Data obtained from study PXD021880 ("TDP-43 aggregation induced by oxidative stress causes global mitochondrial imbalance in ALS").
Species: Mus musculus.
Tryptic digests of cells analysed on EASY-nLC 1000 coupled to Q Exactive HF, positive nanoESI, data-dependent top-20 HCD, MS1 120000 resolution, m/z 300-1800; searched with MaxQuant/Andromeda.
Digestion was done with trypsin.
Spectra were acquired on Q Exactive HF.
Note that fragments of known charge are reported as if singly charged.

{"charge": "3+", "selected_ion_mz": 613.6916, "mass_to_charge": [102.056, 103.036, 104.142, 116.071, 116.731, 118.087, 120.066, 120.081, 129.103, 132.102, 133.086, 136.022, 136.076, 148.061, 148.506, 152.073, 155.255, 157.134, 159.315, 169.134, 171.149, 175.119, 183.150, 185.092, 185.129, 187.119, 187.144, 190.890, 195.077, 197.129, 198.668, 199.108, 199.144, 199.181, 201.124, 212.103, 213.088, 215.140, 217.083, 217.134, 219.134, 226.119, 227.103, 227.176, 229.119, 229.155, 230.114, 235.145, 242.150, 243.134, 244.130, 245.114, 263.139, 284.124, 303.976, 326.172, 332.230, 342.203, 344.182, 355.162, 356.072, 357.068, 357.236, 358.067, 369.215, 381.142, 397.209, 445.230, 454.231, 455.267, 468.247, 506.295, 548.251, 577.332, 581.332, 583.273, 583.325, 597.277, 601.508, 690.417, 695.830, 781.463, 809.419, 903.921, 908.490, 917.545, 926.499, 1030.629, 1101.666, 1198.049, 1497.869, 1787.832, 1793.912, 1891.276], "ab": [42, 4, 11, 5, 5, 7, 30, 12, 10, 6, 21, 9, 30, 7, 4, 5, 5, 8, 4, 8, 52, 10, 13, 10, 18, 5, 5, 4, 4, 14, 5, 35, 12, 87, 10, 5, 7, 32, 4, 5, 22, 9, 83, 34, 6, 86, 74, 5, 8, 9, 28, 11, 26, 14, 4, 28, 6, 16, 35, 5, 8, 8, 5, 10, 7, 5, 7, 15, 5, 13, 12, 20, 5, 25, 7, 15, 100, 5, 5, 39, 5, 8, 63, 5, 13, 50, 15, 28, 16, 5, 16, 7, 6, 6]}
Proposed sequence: ILDPEGLALGAVIASSK(+57.02)K (0.75)
Measured neutral mass: 1838.053 Da
Identified fragments: [(102.056, "Imm-E"), (129.103, "y1-H2O"), (199.181, "a2"), (227.176, "b2"), (242.150, "GLA internal"), (284.124, "PEG internal"), (326.172, "LDP internal"), (332.230, "y2"), (342.203, "b3"), (397.209, "PEGL internal"), (468.247, "PEGLA internal"), (506.295, "y4"), (577.332, "y5"), (581.332, "PEGLAL internal"), (690.417, "y6"), (917.545, "y9"), (1030.629, "y10"), (1101.666, "y11"), (1497.869, "y15")]